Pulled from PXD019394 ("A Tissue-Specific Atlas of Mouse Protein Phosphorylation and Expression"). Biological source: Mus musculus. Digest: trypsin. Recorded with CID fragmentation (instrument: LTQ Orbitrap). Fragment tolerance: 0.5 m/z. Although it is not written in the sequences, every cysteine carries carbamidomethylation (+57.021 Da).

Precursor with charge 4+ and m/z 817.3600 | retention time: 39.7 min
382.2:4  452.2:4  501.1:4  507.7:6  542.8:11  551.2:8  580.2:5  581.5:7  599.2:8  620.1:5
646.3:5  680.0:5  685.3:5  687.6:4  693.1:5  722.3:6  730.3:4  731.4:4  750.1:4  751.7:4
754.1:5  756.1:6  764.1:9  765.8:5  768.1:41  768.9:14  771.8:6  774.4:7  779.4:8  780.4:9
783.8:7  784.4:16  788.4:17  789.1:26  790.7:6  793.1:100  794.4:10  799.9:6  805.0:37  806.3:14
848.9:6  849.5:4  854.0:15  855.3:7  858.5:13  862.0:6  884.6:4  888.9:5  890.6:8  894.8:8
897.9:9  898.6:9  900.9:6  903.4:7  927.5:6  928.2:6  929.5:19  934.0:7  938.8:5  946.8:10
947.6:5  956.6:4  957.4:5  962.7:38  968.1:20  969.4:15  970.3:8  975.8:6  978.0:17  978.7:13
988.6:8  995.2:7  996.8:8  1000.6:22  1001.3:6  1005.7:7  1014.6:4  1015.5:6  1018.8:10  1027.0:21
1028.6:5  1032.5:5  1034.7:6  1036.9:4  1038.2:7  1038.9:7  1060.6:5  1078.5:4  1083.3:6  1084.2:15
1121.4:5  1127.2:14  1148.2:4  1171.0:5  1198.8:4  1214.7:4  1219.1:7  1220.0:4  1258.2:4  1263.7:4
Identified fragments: p-H3PO4++++ (793.1) | y25+++ (962.7) | y14-H3PO4++ (805.0) | y26+++ (1000.6) | y17++ (1027.0) | y17-H3PO4++ (978.0) | y14++ (854.0) | y19++ (1127.2) | a9 (858.5) | y6-NH3 or y20+++ (794.4) | y16++ (946.8) | y16-H3PO4++ (897.9) | b12 (1214.7) | b4 (382.2) | b10 (1014.6)
Peptide: GPLNSESSNQSLCSVGS[+79.9663]LSDKEVET[+79.9663]PEKK (60%); or GPLNSESSNQSLCSVGS[+79.9663]LS[+79.9663]DKEVETPEKK (20%); or GPLNSESSNQSLCSVGSLS[+79.9663]DKEVET[+79.9663]PEKK (15%)
The doubt is over which residue is modified.
Protein match: Serine/threonine-protein kinase tousled-like 2 (Tlk2, O55047); Organism: Mus musculus